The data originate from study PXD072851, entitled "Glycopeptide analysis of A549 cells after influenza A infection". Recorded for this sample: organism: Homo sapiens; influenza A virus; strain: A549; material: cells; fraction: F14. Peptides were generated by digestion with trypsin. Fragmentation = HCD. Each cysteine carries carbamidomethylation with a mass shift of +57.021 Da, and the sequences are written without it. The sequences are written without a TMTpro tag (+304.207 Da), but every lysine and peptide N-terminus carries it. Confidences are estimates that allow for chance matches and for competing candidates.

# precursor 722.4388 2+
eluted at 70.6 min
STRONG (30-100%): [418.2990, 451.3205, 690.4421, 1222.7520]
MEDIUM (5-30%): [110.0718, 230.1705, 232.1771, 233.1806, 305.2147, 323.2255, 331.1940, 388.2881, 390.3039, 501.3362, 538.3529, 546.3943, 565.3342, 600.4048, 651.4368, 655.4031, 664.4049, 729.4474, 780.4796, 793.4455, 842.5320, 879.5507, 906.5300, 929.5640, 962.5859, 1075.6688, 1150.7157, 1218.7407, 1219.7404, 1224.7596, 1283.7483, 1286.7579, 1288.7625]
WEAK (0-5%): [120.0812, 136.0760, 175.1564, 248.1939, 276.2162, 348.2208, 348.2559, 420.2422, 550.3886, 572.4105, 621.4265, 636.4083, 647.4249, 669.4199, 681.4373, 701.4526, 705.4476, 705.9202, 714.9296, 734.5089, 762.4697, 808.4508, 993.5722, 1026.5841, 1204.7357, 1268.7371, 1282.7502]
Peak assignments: y1 (451.3205), y2 (538.3529), y3 (651.4368), y4 (780.4796), y5 (879.5507), y6 (1026.5841), b1 (418.2990), b2 (565.3342), b3 (664.4049), b4 (793.4455), b5 (906.5300), y4-H2O (762.4697), y6-CH4SO (962.5859), b2-CH4SO (501.3362), b3-CH4SO (600.4048), b4-CH4SO (729.4474), b5-CH4SO (842.5320), b6-CH4SO (929.5640), a1 (390.3039), a3 (636.4083), parent-CH4SO++ (690.4421), cleaved tag (305.2147)
Match: LM[Oxidation]VELSK
Est. probability: 99%
Mods: oxidation on M2
Formula: C52[13C]14H116N10[15N]4O18S
Theoretical neutral mass: 1442.8664 Da
Precursor mass error: -2.3 ppm
Bond coverage: 6 of 6
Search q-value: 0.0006
Measured neutral mass: 1442.863 Da
Residues the ladder does not order: none